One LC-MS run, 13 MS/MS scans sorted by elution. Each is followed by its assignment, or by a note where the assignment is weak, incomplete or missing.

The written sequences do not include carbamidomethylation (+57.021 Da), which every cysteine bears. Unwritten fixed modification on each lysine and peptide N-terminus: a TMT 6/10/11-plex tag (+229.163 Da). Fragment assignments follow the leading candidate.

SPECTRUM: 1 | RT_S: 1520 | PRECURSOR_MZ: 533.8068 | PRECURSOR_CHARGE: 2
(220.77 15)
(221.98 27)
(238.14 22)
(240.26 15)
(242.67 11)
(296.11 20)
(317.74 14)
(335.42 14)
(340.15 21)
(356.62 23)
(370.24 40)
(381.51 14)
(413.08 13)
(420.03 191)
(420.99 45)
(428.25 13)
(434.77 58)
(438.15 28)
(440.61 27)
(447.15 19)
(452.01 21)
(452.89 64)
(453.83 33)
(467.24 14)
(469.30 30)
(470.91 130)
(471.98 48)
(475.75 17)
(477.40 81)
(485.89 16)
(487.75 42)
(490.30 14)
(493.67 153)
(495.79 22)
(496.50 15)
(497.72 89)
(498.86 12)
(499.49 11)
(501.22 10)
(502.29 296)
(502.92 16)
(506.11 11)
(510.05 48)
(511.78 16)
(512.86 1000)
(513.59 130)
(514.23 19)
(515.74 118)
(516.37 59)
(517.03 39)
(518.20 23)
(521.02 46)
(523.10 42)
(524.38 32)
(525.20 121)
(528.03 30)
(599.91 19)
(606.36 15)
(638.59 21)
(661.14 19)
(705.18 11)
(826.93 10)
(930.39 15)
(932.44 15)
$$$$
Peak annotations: none
Call: unknown

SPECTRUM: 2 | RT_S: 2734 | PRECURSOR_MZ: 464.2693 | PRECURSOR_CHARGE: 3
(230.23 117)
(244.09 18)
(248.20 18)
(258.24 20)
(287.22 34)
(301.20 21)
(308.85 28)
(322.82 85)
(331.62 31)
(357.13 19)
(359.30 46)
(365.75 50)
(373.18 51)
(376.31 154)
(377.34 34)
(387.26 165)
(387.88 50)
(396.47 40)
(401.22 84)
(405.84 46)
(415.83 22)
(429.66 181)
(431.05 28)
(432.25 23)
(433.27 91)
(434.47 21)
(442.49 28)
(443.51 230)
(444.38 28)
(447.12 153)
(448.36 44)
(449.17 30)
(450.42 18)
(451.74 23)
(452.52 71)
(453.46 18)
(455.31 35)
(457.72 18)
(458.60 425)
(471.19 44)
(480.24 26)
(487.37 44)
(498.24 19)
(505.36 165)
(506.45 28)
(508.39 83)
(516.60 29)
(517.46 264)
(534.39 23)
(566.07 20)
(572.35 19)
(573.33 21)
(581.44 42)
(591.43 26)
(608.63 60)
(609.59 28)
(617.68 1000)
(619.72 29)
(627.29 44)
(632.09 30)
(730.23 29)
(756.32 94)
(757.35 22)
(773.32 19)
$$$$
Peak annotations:
precursor-H2O+++: 458.60
y_2: 505.36
b_4++: 387.26
y_1: 376.31
b_3++: 322.82
y_1 M+1: 377.34
y_2 M+1: 506.45
Call: EREELEK
Chance of being right: 0.85
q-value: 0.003
Protein: Protofilament ribbon protein (PAPYR_1083, A0ABQ8UTJ2)
Protein positions: 53-59

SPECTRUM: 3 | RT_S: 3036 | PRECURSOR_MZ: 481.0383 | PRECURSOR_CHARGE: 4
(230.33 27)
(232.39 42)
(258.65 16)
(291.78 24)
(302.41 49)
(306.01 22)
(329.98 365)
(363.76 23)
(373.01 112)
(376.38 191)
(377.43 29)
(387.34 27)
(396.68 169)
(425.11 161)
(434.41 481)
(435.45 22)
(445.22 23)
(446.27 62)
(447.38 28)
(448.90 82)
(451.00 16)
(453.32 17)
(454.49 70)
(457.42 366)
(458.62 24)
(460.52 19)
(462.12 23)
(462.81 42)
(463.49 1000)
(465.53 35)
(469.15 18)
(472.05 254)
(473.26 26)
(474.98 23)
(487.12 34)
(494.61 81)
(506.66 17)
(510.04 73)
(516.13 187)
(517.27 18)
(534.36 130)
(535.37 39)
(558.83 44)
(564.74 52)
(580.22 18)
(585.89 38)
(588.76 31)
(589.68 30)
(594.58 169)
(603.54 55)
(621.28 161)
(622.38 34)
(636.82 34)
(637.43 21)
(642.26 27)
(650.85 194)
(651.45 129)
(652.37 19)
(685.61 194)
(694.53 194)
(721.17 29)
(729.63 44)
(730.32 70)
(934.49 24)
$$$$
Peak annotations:
y_2: 463.49
b_7+++: 434.41
b_8-H2O++: 685.61
b_8++: 694.53
b_7++: 650.85
y_1: 376.38
b_10+++ or y_8-H2O++: 516.13
b_6++: 594.58
b_6+++: 396.68
y_4: 621.28
y_3: 534.36
b_4++: 494.61
b_5++: 558.83
y_3 M+1: 535.37
y_4 M+1: 622.38
y_1 M+1: 377.43
y_7: 934.49
Call: RKEDEALSASK
Chance of being right: 0.95
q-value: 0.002
Protein: CDK5 regulatory subunit-associated protein 3 (PAPYR_170, A0ABQ8UWW2)
Protein positions: 162-172

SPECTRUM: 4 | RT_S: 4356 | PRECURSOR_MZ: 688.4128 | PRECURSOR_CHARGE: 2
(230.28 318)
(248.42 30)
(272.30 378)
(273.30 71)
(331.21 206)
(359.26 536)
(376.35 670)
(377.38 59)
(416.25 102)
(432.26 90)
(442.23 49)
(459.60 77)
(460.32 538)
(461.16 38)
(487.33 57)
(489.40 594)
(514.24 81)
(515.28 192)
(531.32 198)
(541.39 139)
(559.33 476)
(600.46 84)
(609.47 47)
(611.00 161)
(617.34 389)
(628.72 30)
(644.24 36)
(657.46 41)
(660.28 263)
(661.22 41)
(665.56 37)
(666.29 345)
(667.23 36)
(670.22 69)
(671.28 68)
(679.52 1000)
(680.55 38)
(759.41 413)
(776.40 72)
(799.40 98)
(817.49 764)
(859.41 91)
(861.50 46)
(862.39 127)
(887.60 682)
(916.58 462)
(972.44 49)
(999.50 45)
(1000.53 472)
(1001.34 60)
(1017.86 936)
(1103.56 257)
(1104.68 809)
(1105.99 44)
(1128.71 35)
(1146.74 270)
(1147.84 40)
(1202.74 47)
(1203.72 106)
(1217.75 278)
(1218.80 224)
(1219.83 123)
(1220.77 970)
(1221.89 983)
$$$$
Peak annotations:
precursor-H2O++: 679.52
y_5: 817.49
b_6: 887.60
y_1: 376.35
y_2: 489.40
b_2: 460.32
b_1: 359.26
b_3: 559.33
b_7: 1000.53
y_6: 916.58
b_5: 759.41
y_3: 617.34
a_1: 331.21
a_3: 531.32
b_3-H2O: 541.39
a_2: 432.26
y_3-NH3: 600.46
b_7 M+1: 1001.34
y_1 M+1: 377.38
b_2-H2O: 442.23
b_2 M+1: 461.16
Call: ETVEAQLK
Chance of being right: 0.90
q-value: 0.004
Protein: ATP-dependent RNA helicase TDRD9 (PAPYR_10848, A0ABQ8U524)
Protein positions: 140-147

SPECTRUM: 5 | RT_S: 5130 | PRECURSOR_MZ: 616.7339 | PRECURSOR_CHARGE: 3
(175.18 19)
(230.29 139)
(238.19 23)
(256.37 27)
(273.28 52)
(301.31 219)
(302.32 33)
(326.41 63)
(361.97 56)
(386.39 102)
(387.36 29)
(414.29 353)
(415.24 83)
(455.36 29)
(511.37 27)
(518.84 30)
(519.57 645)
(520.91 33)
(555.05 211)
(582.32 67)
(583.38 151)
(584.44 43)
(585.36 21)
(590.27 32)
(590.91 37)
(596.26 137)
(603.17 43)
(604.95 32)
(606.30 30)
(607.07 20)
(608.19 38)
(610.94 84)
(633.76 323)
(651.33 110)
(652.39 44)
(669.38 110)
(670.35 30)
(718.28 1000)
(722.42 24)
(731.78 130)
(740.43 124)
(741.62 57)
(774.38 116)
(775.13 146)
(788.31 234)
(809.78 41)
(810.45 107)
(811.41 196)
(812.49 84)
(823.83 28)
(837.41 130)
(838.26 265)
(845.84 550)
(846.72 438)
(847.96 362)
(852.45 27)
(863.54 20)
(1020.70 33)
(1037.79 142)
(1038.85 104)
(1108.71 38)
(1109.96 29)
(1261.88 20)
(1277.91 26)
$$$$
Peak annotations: none
Call: no peptide assigned

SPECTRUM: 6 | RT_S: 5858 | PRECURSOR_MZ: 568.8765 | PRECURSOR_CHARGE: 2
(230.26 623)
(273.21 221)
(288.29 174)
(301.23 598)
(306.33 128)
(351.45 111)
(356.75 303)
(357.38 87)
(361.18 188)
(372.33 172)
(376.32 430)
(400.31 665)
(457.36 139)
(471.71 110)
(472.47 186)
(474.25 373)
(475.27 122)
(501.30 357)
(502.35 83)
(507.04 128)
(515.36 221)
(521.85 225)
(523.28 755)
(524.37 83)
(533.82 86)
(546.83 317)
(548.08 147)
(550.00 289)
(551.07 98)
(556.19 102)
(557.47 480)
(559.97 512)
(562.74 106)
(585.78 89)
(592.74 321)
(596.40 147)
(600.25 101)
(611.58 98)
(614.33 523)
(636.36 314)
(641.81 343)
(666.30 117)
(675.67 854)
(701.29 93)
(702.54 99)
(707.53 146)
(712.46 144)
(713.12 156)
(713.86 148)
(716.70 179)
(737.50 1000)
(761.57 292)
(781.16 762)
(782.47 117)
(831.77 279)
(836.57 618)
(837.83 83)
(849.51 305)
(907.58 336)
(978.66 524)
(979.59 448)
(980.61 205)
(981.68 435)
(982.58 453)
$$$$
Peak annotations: none
Call: no reliable match

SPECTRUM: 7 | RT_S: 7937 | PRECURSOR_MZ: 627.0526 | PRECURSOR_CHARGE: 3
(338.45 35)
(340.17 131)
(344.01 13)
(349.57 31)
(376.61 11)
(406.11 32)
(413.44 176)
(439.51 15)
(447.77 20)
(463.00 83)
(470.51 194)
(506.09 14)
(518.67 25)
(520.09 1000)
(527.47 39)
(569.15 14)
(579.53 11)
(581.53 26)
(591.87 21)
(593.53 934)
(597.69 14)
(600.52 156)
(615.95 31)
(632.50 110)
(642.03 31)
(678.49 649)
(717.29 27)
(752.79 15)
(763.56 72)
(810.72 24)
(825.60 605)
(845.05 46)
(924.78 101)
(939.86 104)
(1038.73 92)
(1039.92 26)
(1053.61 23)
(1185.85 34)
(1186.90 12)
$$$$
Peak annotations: none
Call: LDGALLGPLGGPAAAK
Chance of being right: 0.65

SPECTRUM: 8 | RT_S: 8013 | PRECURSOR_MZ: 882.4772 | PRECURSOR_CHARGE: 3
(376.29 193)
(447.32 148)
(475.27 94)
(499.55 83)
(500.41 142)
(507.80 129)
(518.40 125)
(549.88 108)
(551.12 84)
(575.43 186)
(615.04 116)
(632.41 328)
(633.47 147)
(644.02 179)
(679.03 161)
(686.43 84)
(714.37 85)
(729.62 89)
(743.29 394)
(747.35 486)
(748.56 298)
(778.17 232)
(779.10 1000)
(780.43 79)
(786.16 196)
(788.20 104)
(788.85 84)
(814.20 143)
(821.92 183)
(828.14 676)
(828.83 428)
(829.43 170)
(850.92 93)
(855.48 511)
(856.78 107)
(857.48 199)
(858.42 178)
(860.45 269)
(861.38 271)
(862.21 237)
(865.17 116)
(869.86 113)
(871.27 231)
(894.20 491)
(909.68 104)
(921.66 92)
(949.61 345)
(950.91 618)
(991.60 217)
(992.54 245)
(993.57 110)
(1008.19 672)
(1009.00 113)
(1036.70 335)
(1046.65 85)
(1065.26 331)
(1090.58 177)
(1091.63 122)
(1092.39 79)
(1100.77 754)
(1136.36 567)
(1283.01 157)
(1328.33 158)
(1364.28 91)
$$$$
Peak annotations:
b_13++: 828.14
y_6: 747.35
b_11++: 743.29
y_5: 632.41
b_5: 861.38
y_7: 860.45
y_8: 991.60
y_1: 376.29
y_4: 575.43
y_9: 1090.58
b_10++: 679.03
y_2: 447.32
y_5 M+1: 633.47
y_3: 518.40
y_9 M+1: 1091.63
b_8++: 615.04
b_4: 714.37
Call: ALWNFHVMGAQAVMLDGGAAK
Chance of being right: 0.99
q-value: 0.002
Protein: Sulfurtransferase (PAPYR_10709, A0ABQ8U5C7)
Protein positions: 251-271

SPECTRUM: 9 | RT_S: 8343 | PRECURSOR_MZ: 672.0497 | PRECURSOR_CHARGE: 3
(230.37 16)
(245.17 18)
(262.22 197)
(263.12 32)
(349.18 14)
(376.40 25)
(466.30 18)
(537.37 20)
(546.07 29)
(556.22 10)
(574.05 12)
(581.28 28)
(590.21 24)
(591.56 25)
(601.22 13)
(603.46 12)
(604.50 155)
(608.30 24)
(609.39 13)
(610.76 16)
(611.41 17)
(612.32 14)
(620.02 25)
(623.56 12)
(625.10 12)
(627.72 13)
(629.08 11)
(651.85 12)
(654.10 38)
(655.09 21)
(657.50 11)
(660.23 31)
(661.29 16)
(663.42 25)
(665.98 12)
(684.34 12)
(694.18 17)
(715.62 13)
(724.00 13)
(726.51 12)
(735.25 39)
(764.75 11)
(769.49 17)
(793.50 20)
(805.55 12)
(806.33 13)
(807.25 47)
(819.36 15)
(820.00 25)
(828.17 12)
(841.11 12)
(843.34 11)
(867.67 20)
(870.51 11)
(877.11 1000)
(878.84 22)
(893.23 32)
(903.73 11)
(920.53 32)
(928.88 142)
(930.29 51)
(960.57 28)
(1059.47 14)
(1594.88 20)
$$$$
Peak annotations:
b_11++: 877.11
y_2: 262.22
b_7++: 604.50
y_6: 807.25
b_12++: 920.53
y_4-NH3: 546.07
b_3: 581.28
b_5: 793.50
Call: FGFLVGKPFWDSR
Chance of being right: 0.95
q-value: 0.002
Protein: Uncharacterized protein (PAPYR_3431, A0ABQ8UPL8)
Protein positions: 27-39

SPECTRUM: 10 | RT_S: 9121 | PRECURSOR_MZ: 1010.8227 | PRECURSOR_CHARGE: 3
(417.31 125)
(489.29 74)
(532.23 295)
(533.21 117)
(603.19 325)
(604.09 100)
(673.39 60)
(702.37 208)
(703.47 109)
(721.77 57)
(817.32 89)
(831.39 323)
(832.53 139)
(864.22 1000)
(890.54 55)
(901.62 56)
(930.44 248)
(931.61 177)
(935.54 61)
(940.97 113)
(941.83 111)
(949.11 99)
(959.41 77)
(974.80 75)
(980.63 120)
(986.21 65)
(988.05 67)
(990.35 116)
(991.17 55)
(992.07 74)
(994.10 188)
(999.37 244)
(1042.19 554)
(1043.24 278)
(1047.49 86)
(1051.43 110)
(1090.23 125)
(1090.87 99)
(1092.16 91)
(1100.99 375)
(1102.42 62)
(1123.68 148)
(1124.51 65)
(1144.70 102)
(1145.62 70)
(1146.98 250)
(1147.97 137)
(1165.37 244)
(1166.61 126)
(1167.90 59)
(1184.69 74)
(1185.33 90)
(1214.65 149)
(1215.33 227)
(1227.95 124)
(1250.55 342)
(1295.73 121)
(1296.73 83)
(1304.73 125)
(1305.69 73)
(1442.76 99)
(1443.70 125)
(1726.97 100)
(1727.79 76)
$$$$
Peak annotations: none
Call: not identified

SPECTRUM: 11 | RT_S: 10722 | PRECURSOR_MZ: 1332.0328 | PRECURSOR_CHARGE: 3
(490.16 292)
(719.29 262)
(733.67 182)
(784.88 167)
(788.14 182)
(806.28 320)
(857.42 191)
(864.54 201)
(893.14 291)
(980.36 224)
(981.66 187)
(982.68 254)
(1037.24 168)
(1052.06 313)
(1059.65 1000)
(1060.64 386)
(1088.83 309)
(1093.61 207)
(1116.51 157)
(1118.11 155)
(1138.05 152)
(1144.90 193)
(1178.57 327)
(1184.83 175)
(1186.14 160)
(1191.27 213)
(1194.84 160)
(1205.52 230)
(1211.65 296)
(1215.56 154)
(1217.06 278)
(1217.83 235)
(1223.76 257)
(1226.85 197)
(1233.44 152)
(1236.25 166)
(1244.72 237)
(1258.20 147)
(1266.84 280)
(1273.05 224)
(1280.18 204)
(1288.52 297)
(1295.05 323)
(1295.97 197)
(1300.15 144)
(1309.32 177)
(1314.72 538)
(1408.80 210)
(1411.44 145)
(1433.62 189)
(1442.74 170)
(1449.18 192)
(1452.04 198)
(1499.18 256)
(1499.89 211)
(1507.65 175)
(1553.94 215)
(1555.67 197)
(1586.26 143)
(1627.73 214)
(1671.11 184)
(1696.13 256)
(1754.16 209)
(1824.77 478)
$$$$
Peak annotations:
b_7: 1059.65
b_7 M+1: 1060.64
y_5: 806.28
y_2 or b_2: 490.16
y_4: 719.29
y_29++: 1696.13
y_20++: 1205.52
y_7: 980.36
y_8: 1093.61
b_25++: 1507.65
b_19++: 1186.14
Call: LFNMQPVPTNTLVINSDWALMANTLSSSTQNK
Chance of being right: 0.90
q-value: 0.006
Protein: Narbonolide/10-deoxymethynolide synthase PikA1 (PAPYR_8948, A0ABQ8U9J5)
Protein positions: 15378-15409

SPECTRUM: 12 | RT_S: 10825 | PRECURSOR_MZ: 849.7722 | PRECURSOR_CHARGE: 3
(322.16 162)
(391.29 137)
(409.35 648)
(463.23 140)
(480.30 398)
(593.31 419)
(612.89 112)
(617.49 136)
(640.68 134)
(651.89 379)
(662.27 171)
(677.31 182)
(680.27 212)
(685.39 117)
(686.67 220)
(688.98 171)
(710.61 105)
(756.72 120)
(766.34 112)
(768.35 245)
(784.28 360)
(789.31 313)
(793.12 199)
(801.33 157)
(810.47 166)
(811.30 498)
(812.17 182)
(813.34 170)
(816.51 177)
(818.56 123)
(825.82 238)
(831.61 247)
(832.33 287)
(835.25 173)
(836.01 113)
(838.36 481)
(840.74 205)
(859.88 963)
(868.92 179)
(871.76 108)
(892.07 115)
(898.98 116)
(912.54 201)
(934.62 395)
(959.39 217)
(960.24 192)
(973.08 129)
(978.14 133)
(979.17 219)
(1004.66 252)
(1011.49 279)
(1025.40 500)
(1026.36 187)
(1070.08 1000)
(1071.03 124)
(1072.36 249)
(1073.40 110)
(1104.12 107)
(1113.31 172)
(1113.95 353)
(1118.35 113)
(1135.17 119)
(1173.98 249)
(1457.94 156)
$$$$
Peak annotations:
b_19++: 1070.08
b_15-H2O++: 859.88
y_3: 409.35
b_18-H2O++: 1025.40
y_7: 811.30
y_5: 593.31
y_4: 480.30
b_16++: 934.62
b_11-H2O++: 651.89
b_20++: 1113.95
b_6: 789.31
y_9: 1011.49
b_9: 1072.36
b_8: 959.39
y_6: 680.27
y_7 M+1: 812.17
b_15++: 868.92
y_6-H2O: 662.27
b_14-H2O++: 810.47
y_2: 322.16
y_4-NH3: 463.23
b_17++: 978.14
b_9 M+1: 1073.40
Call: SGDQATGILTFSETVMSLASFR
Chance of being right: 0.99
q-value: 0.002
Protein: Light-harvesting LHII (PAPYR_9303, A0ABQ8UCE8)
Protein positions: 1019-1040

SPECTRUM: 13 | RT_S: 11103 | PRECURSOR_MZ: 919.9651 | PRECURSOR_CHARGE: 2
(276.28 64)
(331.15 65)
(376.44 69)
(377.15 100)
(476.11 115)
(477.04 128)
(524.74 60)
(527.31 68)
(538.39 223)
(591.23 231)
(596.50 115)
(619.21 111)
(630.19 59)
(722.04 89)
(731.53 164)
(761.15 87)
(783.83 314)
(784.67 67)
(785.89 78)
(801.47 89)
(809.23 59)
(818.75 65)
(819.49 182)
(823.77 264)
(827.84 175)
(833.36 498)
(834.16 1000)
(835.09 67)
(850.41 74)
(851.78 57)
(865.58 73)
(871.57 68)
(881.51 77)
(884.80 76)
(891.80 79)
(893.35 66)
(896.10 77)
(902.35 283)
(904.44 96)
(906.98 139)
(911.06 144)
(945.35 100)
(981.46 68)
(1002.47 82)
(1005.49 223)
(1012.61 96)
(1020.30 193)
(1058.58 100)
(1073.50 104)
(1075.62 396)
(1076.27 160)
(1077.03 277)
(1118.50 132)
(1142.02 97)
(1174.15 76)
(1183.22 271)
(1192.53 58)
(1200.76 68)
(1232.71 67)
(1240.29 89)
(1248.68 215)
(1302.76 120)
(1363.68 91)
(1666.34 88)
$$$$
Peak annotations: none
Call: none found

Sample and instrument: The sample under study is from Paratrimastix pyriformis. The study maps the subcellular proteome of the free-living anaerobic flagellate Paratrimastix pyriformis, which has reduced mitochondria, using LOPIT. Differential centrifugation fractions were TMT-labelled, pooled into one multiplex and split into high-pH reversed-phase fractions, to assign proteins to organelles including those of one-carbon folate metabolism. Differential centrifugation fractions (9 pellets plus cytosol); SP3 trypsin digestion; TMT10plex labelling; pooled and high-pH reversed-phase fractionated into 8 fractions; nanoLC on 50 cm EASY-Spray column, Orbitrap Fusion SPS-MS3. Conditions of this sample: material: cells; tmt channels: differential centrifugation subcellular fractions (LOPIT). Peptides were produced with trypsin as the protease. How were the spectra acquired? On Orbitrap Fusion, using CID. The fragment scans are low resolution (about ±0.5 m/z).